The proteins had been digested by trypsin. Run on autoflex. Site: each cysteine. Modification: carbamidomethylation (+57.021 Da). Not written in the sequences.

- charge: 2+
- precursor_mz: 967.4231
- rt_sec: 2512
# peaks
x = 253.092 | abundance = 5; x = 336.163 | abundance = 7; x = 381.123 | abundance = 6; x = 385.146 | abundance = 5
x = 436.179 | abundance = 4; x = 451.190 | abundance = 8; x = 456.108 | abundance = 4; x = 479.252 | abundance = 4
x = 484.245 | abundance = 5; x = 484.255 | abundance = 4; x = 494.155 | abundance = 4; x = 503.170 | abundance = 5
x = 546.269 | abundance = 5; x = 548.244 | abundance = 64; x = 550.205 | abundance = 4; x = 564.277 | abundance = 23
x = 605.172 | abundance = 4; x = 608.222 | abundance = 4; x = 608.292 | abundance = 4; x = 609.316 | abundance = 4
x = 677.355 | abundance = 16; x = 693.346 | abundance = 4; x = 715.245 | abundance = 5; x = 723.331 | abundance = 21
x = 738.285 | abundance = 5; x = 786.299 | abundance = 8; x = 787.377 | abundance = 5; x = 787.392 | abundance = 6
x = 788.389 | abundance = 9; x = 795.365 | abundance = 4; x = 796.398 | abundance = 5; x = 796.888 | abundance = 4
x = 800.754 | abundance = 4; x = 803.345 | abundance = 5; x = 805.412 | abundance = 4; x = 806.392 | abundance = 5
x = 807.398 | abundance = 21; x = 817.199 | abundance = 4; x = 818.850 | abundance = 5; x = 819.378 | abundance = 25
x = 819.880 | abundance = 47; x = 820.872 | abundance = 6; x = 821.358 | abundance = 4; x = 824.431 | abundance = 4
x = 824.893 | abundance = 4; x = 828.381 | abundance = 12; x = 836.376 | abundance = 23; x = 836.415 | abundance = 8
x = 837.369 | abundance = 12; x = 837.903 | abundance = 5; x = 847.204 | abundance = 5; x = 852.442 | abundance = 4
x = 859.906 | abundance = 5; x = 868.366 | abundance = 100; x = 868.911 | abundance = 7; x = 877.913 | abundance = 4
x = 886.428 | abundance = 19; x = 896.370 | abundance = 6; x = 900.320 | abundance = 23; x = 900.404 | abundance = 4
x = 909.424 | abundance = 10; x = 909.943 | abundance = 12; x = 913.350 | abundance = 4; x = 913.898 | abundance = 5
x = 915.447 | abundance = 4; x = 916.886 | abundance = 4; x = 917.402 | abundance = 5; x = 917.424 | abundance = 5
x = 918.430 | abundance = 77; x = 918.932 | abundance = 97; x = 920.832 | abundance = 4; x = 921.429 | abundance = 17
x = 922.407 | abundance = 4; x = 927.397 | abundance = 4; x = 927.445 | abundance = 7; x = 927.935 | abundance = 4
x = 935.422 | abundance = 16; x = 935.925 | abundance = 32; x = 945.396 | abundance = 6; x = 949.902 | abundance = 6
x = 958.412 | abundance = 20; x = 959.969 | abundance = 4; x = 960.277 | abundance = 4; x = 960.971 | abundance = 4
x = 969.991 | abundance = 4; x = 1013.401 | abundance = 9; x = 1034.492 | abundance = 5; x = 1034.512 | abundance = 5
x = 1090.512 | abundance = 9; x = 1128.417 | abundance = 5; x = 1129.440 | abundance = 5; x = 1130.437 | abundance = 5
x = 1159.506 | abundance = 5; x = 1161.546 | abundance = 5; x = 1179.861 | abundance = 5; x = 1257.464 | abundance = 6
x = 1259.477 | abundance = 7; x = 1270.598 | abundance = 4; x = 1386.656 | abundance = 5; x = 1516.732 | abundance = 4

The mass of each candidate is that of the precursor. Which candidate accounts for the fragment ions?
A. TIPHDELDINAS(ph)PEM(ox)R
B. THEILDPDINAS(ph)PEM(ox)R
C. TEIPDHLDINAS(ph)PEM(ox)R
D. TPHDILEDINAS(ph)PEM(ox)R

Answer: D

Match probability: 99%
Peak assignments: y14++ at 868.37, precursor-H3PO4++ iso1 at 918.93, precursor-H3PO4++ at 918.43, y4+ at 548.24, y14-H3PO4++ iso1 at 819.88, y14-H3PO4++ at 819.38, b5+ at 564.28, y7+ at 900.32, precursor-H2O++ at 958.41, b8+ at 921.43, b6+ at 677.36, b7-H2O+ at 788.39, y8+ at 1013.40, b4+ at 451.19, b3+ at 336.16, y10+ at 1257.46, y9+ at 1128.42, y10-H3PO4+ at 1159.51, b7+ at 806.39, y5+ at 715.25, y4-CH4SO+ at 484.25, b9+ at 1034.51, internal-HD at 253.09, b5-H2O+ at 546.27, y8-H3PO4+ at 915.45, y15++ at 916.89, b13-H3PO4++ at 693.35